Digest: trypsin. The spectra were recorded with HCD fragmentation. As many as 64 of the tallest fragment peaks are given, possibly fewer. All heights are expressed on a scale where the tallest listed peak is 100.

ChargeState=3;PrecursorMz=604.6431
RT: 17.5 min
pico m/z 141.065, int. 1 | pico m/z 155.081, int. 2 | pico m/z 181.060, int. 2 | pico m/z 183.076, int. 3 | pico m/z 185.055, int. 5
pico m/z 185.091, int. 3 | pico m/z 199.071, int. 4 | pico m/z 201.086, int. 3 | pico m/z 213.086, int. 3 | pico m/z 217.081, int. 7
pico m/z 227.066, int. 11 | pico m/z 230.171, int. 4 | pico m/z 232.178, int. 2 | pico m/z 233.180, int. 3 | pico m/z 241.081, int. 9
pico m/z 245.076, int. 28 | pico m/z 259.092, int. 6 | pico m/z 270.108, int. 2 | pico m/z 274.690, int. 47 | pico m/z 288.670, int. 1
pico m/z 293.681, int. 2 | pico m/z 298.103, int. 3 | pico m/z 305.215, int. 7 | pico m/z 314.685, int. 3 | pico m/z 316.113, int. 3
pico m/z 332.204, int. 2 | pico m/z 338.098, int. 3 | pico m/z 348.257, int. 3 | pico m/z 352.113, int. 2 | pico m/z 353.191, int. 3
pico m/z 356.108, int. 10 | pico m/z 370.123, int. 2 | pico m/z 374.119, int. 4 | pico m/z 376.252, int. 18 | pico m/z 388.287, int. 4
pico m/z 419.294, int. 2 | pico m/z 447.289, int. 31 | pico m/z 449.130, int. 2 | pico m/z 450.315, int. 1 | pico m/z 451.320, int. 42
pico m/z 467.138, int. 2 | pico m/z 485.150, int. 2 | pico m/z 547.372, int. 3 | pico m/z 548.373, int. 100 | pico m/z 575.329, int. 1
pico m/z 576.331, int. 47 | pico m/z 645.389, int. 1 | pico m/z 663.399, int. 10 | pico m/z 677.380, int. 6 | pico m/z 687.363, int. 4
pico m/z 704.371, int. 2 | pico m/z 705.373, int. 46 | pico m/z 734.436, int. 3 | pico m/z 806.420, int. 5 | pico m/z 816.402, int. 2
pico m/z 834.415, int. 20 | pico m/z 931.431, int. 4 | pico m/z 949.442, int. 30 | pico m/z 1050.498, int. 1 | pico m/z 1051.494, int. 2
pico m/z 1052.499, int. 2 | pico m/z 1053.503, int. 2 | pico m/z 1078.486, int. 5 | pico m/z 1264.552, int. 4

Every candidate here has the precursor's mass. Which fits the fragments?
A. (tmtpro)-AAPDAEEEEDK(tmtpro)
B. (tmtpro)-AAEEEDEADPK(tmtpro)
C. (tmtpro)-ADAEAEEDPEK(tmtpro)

B fits best.

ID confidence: 0.99
Fragment ions: {"y(2)": 548.373, "b(3)": 576.331, "y(2)^2": 274.690, "b(4)": 705.373, "y(1)": 451.320, "b(2)": 447.289, "b(6)": 949.442, "internal ED": 245.076, "b(5)": 834.415, "b(1)": 376.252, "internal ED-18": 227.066, "internal EED-18": 356.108, "y(3)": 663.399, "internal EE-18": 241.081, "internal ED-28": 217.081, "tag ion": 305.215, "a(4)": 677.380, "internal EE": 259.092, "a(5)": 806.420, "b(7)": 1078.486, "b(6)-18": 931.431, "b(9)": 1264.552, "internal EED": 374.119, "b(4)-18": 687.363, "internal DEA": 316.113, "internal DEA-18": 298.103, "y(4)": 734.436, "a(1)": 348.257, "internal DP-28": 185.091, "internal DP": 213.086, "internal AE": 201.086, "internal AE-18": 183.076, "b(5)-18": 816.402, "a(2)": 419.294, "y(3)^2": 332.204, "a(7)+3i": 1053.503, "a(7)+2i": 1052.499, "a(7)+i": 1051.494, "y(3)-18": 645.389, "a(7)": 1050.498}